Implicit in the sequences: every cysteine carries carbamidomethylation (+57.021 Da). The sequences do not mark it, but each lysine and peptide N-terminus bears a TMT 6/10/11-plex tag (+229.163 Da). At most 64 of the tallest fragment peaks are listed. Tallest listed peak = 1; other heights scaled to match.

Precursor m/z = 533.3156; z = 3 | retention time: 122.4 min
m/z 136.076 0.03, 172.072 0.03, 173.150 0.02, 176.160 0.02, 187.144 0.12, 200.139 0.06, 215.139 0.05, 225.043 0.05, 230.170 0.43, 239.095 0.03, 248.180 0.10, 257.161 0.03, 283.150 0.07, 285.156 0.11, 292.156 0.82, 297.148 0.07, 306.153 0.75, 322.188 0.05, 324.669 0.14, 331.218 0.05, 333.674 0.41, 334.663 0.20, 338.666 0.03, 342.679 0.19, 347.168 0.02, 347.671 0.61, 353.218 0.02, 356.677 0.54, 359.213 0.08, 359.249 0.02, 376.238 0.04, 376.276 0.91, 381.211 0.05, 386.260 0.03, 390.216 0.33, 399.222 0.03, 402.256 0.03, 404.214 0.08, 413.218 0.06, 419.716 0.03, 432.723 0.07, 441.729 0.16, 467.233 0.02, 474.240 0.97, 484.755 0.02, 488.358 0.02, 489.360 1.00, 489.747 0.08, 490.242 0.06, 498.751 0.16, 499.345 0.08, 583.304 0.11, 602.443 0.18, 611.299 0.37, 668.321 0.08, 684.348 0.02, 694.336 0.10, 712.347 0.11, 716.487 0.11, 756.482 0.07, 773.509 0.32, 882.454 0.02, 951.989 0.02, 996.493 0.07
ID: EDHTLGNIIK
Conf.: near certain
Chemical formula: C65[13C]8H122N16[15N]2O21
Calculated monoisotopic mass: 1596.9241 Da
Error: +0.5 ppm
Matched intensity: 72%
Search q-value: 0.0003
Residues the ladder does not order: none
Ion assignments: 489.360 y2; 474.240 b2; 376.276 y1; 306.153 b3^2; 347.671 b4-H2O^2; 356.677 b4^2; 230.170 intact tag; 611.299 b3; 773.509 y5; 602.443 y3; 498.751 b7^2; 441.729 b6^2; 187.144 int(TL-CO); 583.304 a3; 716.487 y4; 285.156 int(LGN); 712.347 b4; 694.336 b4-H2O; 359.213 b1; 404.214 b5-H2O^2; 489.747 b7-H2O^2; 756.482 y5-NH3; 432.723 b6-H2O^2; 996.493 b7; 297.148 b3-H2O^2; 490.242 b7-NH3^2; 413.218 b5^2; 215.139 int(TL); 331.218 a1; 172.072 int(GN); 882.454 b6; 684.348 a4; 359.249 y1-NH3

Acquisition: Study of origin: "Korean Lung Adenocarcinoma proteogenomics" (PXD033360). Material from Homo sapiens was analysed. Conditions of this sample: material: lung tissue; clinical group: never-smoker lung adenocarcinoma without EGFR or ALK alteration; extract: tryptic peptides, high-pH reversed-phase fraction, global proteome; fraction: 11. Enzyme: trypsin. Acquisition: HCD on Q Exactive.